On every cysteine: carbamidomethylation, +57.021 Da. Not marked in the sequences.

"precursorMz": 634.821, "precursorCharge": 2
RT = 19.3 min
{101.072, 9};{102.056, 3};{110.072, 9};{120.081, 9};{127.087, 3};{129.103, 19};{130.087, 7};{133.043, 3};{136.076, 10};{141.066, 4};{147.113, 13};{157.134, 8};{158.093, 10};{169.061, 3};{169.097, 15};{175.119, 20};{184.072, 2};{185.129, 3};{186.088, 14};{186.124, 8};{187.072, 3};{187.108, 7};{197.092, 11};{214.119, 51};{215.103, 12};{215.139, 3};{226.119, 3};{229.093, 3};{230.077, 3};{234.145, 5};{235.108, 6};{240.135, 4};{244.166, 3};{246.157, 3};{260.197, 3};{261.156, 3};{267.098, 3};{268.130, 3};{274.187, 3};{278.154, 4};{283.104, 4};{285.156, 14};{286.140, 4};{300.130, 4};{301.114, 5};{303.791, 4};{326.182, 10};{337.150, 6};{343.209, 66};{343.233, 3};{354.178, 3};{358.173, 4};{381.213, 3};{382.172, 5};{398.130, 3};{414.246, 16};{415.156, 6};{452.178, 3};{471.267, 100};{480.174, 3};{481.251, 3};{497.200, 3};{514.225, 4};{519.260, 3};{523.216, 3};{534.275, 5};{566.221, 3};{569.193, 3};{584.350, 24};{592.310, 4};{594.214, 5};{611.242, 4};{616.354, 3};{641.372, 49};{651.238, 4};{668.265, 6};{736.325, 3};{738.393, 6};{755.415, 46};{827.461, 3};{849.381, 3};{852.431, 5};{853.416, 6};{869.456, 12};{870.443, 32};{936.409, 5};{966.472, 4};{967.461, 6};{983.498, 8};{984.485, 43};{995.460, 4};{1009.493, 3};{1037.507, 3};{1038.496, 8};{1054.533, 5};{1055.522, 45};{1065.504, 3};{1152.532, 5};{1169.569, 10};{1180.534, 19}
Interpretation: VNANDNGLGAPAR, confident
PTMs: none; Elemental formula: C51H85N19O19; Theoretical neutral mass: 1267.6269 Da; Source protein: Acidic mammalian chitinase-like (LOC116307680, A0A6P8J1N3); Observed mass: 1267.627 Da; Stretches of unproven order: none
Annotated peaks:
y1-NH3	158.093
int(AP)	169.097
y1	175.119
int(NA)	186.088
a2	186.124
b2-NH3	197.092
b2	214.119
int(GAP)	226.119
int(ND)	230.077
int(APA)	240.135
y2	246.157
b3-NH3	268.130
b3	285.156
int(NAN)	300.130
int(AND)	301.114
y3-NH3	326.182
y3	343.209
b4-NH3	382.172
y4	414.246
int(NAND)	415.156
y5	471.267
b5-NH3	497.200
b5	514.225
y11-H2O++	519.260
y6	584.350
b6-NH3	611.242
y7	641.372
b7-NH3	668.265
y8-NH3	738.393
y8	755.415
y9-H2O	852.431
y9-NH3	853.416
y9	870.443
y10-H2O	966.472
y10-NH3	967.461
y10	984.485
y11-H2O	1037.507
y11-NH3	1038.496
y11	1055.522
y12-NH3	1152.532
y12	1169.569

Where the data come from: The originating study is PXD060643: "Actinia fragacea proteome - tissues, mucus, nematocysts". The sample under study is from Actinia fragacea. The sample: extract: SDT buffer protein extract, trypsin digest. The proteins underwent trypsin digestion. Run on Q Exactive HF, fragmented with HCD.